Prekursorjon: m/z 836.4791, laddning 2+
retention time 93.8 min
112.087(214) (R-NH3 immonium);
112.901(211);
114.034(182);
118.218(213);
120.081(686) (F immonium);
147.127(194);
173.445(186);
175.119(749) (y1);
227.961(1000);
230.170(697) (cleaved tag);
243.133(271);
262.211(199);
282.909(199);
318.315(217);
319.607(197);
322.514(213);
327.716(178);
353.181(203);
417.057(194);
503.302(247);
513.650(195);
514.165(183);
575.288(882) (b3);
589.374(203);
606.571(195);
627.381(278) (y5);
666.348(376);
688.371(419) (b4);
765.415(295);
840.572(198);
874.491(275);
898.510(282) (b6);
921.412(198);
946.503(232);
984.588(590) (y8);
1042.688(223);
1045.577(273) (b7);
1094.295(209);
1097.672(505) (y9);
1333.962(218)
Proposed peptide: (+229.16)-TEDLPLFPILER
Certainty: 90%
Modified residues: a TMT 6/10/11-plex tag on the N-terminus; Formula: C75[13C]4H127N16[15N]O22; Monoisotopic mass: 1670.9446 Da; Mass error: -0.6 ppm; Backbone bonds with an ion: 5 of 11; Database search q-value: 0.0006; From protein: ATP-dependent RNA helicase (cg9143, Q6NQY9); Location: 667-678; Species: Drosophila melanogaster; Precursor neutral mass: 1670.944 Da

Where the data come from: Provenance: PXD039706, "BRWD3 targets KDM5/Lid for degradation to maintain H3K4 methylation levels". Source organism: Drosophila melanogaster. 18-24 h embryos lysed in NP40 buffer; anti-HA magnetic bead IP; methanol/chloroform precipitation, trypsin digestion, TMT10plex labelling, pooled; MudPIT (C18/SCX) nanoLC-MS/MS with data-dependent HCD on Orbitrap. Proteins were cut into peptides with trypsin. The mass spectrometer used was Orbitrap Fusion, with HCD as the fragmentation method.